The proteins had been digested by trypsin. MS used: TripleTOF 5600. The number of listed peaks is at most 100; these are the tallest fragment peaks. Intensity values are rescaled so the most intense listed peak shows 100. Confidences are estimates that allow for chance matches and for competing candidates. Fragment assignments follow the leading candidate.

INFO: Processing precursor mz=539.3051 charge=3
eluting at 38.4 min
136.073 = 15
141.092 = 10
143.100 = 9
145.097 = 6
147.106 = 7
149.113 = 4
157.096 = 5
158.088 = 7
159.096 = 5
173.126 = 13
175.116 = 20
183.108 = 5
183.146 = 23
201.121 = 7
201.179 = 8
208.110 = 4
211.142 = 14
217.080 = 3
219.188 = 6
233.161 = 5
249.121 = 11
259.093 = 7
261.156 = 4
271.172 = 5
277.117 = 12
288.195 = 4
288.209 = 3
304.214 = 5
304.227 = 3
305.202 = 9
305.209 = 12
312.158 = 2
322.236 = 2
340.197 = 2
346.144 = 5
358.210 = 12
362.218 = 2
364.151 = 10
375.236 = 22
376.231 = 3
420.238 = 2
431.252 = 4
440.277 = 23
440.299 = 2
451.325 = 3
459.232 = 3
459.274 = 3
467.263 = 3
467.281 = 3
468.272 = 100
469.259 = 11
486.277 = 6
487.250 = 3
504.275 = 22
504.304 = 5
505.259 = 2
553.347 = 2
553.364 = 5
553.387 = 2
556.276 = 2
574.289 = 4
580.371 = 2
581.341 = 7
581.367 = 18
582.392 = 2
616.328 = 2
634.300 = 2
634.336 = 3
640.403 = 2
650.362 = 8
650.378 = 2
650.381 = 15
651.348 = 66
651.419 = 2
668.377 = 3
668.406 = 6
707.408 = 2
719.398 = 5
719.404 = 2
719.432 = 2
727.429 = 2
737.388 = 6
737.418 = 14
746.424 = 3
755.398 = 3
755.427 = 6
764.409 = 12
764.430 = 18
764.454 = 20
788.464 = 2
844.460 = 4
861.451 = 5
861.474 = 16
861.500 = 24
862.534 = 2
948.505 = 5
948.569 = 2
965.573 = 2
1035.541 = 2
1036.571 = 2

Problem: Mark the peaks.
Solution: 136.073 Imm-Y, 175.116 y1, 217.080 int(ES), 271.172 y2-NH3, 277.117 int(FE), 288.209 y2, 358.210 y3-NH3, 364.151 int(FES), 375.236 y3, 431.252 y7^2, 440.277 a1, 468.272 b1, 487.250 y4-NH3, 504.275 y4, 553.364 a2, 574.289 int(PLFES), 581.367 b2, 640.403 a3, 650.381 b3-H2O, 651.348 y5, 727.429 a4, 737.418 b4-H2O, 746.424 y6-H2O, 755.427 b4, 764.430 y6, 844.460 y7-NH3, 861.474 y7, 948.505 y8, 965.573 b6, 1035.541 y9

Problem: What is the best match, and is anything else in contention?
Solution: {"(itraq8)-YLSSPLFESIR": 0.99}